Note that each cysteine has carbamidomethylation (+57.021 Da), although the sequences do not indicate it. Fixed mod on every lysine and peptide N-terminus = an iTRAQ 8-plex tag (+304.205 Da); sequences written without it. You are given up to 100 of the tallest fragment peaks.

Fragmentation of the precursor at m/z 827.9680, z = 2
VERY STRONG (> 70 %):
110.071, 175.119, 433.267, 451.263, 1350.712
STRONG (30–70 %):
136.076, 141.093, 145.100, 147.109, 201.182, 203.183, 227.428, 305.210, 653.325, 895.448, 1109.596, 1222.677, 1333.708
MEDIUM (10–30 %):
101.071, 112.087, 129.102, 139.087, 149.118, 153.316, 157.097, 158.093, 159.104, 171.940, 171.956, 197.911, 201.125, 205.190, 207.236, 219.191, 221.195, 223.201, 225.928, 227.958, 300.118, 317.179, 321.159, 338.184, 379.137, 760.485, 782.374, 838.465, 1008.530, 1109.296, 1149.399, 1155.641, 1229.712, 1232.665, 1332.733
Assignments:
y1 +R	175.119
y2 +Y	338.184
y3 +L	451.263
y5 +SD	653.325
y6 +E	782.374
y7 +L	895.448
y8 +L	1008.530
y9 +T	1109.596
y10 +L	1222.677
b1 +Q	433.267
b4 +LTL	760.485
y1-NH3	158.093
y2-NH3	321.159
imm. Q	101.071
imm. R-NH3	112.087
imm. Y	136.076
tag ion	305.210
ID: QLTLLESDLYR (secure, 99%)
Mods: only the fixed ones
Formula: C67[13C]7H123N18[15N]O23
Matched intensity: 43%
Bonds covered: 9 of 10
Stretches of unproven order: S7-D8

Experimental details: Taxon: Capra hircus. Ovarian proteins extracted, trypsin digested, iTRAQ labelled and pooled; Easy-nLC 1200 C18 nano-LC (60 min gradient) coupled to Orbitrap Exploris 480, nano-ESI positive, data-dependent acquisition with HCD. Experimental condition: strain: Anhui white goat; material: ovary; itraq mix: prepubertal and pubertal ovaries. Protein digestion was performed with trypsin.